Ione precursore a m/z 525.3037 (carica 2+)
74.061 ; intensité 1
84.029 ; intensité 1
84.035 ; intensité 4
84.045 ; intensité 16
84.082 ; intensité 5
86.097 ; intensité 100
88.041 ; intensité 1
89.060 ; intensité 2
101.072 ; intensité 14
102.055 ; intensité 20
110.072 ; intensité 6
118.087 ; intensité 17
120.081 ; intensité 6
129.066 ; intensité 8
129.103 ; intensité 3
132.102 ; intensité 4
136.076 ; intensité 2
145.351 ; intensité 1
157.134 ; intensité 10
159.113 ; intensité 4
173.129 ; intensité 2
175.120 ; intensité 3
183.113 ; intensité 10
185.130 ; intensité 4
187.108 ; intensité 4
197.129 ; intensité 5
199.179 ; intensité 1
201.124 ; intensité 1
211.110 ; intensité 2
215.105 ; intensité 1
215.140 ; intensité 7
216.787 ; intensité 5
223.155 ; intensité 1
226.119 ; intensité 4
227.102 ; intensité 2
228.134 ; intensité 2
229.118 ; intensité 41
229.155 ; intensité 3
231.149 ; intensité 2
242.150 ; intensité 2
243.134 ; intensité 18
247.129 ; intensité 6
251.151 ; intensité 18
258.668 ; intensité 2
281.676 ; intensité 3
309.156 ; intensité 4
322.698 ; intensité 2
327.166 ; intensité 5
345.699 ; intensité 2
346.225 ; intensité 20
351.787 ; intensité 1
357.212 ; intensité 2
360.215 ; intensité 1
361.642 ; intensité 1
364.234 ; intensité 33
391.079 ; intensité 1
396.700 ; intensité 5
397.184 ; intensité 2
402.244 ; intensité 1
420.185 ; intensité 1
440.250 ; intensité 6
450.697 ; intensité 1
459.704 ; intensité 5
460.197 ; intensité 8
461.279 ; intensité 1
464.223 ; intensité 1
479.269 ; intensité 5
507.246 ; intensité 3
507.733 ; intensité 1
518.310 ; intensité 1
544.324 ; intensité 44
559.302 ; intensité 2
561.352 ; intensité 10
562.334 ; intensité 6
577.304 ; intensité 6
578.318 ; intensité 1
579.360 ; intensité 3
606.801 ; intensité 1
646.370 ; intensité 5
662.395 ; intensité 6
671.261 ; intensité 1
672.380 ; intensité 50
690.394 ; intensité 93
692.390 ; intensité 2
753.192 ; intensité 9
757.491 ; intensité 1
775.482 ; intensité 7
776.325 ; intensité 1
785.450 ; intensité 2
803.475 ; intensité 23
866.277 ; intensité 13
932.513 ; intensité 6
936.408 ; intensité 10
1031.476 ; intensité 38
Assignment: HLLPTQLEV
Match confidence: 98%
Mods: none
Monoisotopic mass: 1048.5917 Da
Error: +1.1 ppm
Matched intensity: 70%
Backbone bonds with an ion: 7 of 8
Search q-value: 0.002
From protein: INO80 complex subunit D (INO80D, Q53TQ3)
Taxon: Homo sapiens
Neutral mass: 1048.593 Da
Interpreted peaks: [(118.09, "y1+"), (247.13, "y2+"), (360.22, "y3+"), (251.15, "b2+"), (364.23, "b3+"), (461.28, "b4+"), (231.15, "b4++"), (562.33, "b5+"), (281.68, "b5++"), (690.39, "b6+"), (345.70, "b6++"), (803.48, "b7+"), (402.24, "b7++"), (932.51, "b8+"), (229.12, "y2-H2O+"), (346.23, "b3-H2O+"), (544.32, "b5-H2O+"), (672.38, "b6-H2O+"), (223.16, "a2+"), (662.40, "a6+"), (775.48, "a7+"), (215.14, "internal-LE-CO"), (242.15, "internal-QL"), (243.13, "internal-LE"), (309.16, "internal-PTQ-H2O"), (327.17, "internal-PTQ"), (440.25, "internal-LPTQ"), (74.06, "imm(T)"), (84.05, "imm(E-H2O)"), (86.10, "imm(L/I)"), (101.07, "imm(Q)"), (102.06, "imm(E)"), (110.07, "imm(H)")]

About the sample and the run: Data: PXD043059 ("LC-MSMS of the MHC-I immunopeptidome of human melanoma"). Organism(s): Homo sapiens. The sample: extract: MHC class I immunoprecipitated peptides. Sample preparation did not include digestion with a protease. The data come from orbitrap.